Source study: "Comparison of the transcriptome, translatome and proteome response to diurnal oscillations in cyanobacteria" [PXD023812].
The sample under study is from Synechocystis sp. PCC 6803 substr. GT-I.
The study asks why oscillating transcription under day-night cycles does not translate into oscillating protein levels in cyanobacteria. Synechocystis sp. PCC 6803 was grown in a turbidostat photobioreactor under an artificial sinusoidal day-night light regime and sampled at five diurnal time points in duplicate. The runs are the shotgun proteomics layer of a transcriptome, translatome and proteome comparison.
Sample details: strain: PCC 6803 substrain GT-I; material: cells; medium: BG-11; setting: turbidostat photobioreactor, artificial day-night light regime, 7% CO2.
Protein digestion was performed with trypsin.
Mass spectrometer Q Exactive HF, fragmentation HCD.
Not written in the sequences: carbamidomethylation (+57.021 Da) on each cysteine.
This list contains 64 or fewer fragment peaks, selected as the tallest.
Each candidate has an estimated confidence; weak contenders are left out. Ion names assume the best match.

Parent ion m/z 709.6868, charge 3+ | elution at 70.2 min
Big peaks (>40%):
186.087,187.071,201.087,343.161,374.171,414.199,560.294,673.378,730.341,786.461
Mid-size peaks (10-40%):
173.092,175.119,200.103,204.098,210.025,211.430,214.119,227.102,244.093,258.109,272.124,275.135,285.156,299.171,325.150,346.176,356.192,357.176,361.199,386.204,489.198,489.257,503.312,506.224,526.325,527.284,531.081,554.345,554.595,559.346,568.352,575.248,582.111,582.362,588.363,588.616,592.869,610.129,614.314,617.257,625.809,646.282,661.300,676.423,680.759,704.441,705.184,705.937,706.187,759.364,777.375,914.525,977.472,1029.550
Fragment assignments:
173.09 → a2
186.09 → y2-H2O
187.07 → y2-NH3
201.09 → b2
204.10 → y2
214.12 → int AAA
258.11 → y3-NH3
272.12 → b3
275.14 → y3
285.16 → int GQV
299.17 → int LGQ
325.15 → b4-H2O
343.16 → b4
356.19 → y4-H2O
357.18 → y4-NH3
374.17 → int PEF
386.20 → a5
414.20 → b5
527.28 → b6
614.31 → b7
759.36 → b8-H2O
777.38 → b8
Ranking:
1) AEAAAISYPEFFGTLGQVAQG (0.90)
PTMs: none | Elemental formula: C97H143N23O31 | Monoisotopic mass: 2126.0320 Da | Mass error: +3.1 ppm | Intensity explained: 39% | Bond coverage: 9 of 20 | From protein: 3-phosphoshikimate 1-carboxyvinyltransferase (aroA, Q59975) | Protein positions: 427-447